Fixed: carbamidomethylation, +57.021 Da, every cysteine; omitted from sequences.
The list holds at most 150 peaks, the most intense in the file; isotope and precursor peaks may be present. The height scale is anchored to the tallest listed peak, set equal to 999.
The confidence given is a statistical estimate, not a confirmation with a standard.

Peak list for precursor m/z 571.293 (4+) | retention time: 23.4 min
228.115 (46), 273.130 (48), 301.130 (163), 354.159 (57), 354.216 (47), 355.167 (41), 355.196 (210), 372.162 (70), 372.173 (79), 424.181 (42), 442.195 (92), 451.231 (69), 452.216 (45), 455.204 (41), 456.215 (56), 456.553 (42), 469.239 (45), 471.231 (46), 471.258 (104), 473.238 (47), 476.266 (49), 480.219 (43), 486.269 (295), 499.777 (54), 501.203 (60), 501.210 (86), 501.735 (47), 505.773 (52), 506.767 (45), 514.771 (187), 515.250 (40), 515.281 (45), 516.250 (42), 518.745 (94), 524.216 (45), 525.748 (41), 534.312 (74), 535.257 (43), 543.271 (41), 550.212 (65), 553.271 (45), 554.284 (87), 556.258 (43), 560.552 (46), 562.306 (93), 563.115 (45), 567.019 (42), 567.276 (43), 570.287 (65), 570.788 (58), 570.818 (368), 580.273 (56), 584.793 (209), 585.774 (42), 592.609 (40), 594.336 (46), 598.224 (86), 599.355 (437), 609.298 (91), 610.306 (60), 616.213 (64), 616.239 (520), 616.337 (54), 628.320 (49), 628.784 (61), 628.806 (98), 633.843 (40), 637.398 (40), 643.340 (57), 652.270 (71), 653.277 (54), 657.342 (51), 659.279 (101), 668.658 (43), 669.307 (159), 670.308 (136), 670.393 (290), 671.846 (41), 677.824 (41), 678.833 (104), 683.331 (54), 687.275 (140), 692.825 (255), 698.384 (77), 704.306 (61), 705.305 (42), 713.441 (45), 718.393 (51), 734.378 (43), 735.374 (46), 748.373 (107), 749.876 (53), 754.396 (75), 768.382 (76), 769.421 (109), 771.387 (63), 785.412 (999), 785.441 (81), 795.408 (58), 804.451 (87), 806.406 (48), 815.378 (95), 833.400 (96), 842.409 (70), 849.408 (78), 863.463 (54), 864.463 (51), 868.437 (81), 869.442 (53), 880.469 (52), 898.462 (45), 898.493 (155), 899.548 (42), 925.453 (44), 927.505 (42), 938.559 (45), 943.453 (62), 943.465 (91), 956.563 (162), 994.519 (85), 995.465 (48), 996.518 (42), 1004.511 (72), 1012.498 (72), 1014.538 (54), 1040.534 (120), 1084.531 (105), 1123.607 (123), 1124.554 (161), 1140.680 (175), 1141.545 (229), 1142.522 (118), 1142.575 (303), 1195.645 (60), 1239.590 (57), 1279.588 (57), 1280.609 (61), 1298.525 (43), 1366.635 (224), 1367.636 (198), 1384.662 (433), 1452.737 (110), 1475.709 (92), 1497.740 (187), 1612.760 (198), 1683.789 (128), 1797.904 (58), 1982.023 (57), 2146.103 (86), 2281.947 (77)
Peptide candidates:
1. HYAEDAKKPQSEIDAINQPK [0.99]
Modifications: none; Molecular formula: C99H156N28O34; Bonds covered: 15 of 19; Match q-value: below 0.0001; Observed mass: 2281.143 Da; Residues whose order the peaks leave open: H1-Y2, N17-K20
Assignments:
273.130,a2
301.130,b2
354.159,b3-H2O
354.216,y3-H2O
355.196,y3-NH3
372.162,b3
442.195,int. PQSE
469.239,y4-NH3
486.269,y4
501.210,b4
584.793,b10 2+
598.224,b5-H2O
599.355,y5
616.239,b5
628.320,b11 2+
659.279,a6
670.308,int. PQSEID
670.393,y6
687.275,b6
692.825,b12 2+
768.382,y7-NH3
785.412,y7
815.378,b7
833.400,b15-H2O 2+
842.409,b15 2+
898.493,y8
925.453,b8-H2O
943.465,b8
1040.534,b9
1366.635,b12-H2O
1367.636,b12-H2O isotope
1384.662,b12
1497.740,b13
1612.760,b14
1683.789,b15
1982.023,y18

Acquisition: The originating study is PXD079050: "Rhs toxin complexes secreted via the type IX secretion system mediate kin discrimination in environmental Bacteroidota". The sample is from Chryseobacterium nematophagum. Experimental condition: material: culture supernatant (secreted proteins); time: overnight culture; extract: TCA precipitation. Proteins were subjected to digestion with trypsin. Note that the instrument was timsTOF HT.